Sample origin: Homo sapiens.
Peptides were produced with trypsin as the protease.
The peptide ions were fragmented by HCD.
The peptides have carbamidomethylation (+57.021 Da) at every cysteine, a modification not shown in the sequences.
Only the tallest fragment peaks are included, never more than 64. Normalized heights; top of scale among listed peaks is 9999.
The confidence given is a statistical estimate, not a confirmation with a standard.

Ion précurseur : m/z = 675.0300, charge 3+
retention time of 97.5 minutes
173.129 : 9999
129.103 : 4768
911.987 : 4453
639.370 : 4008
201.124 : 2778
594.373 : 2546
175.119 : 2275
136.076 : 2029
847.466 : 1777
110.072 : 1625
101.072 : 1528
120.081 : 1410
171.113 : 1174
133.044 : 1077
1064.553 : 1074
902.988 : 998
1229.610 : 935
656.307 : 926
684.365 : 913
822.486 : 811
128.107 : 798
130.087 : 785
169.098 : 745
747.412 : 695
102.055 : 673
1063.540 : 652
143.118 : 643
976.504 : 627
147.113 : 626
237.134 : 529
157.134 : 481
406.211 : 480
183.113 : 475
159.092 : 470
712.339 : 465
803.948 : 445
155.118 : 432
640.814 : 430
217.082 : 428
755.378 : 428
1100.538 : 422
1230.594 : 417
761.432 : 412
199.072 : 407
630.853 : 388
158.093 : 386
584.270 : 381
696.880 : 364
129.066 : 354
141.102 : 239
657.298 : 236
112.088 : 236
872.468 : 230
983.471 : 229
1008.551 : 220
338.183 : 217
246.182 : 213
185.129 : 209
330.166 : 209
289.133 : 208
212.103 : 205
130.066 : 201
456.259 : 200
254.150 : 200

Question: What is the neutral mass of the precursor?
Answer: From (m/z − 1.00728) × 3 we get 2022.068 Da.

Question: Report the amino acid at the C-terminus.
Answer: R (arginine).

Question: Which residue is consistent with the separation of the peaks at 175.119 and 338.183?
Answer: The gap comes to 163.064. The residue that fits is tyrosine (Y), residue mass 163.063.

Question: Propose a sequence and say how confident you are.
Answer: TVESITDIRADIDKKYR
Confidence: high

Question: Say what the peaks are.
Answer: 102.055 imm E, 112.088 imm R-NH3, 136.076 imm Y, 158.093 y1-NH3, 173.129 a2, 175.119 y1, 183.113 b2-H2O, 199.072 int ES-H2O, 201.124 b2, 217.082 int ES, 330.166 b3, 338.183 y2, 456.259 int DIRA, 594.373 y4, 630.853 y10-NH3^2+, 639.370 y10^2+, 696.880 y11^2+, 747.412 y12^2+, 803.948 y13^2+, 822.486 y6, 847.466 y14^2+, 902.988 y15-H2O^2+, 911.987 y15^2+, 1008.551 y8

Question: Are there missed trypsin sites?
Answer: 3, on the C-terminal side of R9, K14 and K15.

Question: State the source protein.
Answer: Lysosome-associated membrane glycoprotein 1 (LAMP1, P11279), residues 138 to 154.